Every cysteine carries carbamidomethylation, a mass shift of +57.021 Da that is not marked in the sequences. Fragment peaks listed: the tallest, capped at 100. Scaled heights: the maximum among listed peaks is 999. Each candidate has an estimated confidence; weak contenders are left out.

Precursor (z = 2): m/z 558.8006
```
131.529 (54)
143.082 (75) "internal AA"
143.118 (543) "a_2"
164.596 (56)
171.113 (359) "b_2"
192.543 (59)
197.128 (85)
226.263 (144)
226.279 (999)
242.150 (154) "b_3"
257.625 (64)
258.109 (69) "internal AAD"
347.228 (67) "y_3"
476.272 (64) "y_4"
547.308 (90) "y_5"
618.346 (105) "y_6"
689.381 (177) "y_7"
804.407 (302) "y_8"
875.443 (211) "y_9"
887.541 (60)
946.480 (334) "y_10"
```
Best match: AVAADAAAETVK
Assignment confidence: confident, 99%
Competing matches: -
Formula: C47H81N13O18
Theoretical neutral mass: 1115.5823 Da
Precursor error: +3.9 ppm
Matched intensity: 63%
Backbone bonds with an ion: 8 of 11
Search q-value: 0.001
Protein match: Uncharacterized protein (CHLRE_12g520600v5, A8J5Y7)

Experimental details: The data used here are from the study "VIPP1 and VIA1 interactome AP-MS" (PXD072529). The study covers Synechocystis sp. PCC 6803 and Chlamydomonas reinhardtii. Experimental condition: extract: co-immunoprecipitation eluate, in-gel trypsin digest. Digest: trypsin. Fragmentation was carried out by HCD.